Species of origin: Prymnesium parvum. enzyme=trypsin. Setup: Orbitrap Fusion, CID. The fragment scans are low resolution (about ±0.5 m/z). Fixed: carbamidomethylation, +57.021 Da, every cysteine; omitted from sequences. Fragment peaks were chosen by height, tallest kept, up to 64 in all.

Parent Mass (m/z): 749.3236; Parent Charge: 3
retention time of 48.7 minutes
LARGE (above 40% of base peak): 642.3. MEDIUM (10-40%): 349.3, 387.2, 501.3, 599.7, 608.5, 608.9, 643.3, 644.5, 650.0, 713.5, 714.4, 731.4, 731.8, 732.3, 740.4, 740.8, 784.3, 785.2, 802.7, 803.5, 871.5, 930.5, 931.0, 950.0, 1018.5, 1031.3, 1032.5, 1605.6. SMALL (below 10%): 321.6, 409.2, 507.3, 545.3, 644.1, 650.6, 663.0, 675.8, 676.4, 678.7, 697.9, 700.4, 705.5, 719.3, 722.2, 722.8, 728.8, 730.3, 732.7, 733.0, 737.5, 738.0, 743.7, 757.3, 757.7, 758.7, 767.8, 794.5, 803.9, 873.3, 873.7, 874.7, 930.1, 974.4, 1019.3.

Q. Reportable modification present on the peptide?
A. None.

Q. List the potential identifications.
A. IGESGGPGESCPTSGCAPPVDSK
Confidence: 99%

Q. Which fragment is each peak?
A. 349.3 [y3], 387.2 [b4], 501.3 [b6], 507.3 [b11-H2O++], 545.3 [y5], 608.5 [y12++], 642.3 [y6], 643.3 [y6 isotope], 650.0 [b14-H2O++], 713.5 [y7], 714.4 [y7 isotope], 732.3 [y14++], 784.3 [b9], 802.7 [b17++], 871.5 [b10], 873.3 [y8 or y17++], 930.5 [y9], 974.4 [y20++], 1031.3 [b11], 1032.5 [b11 isotope]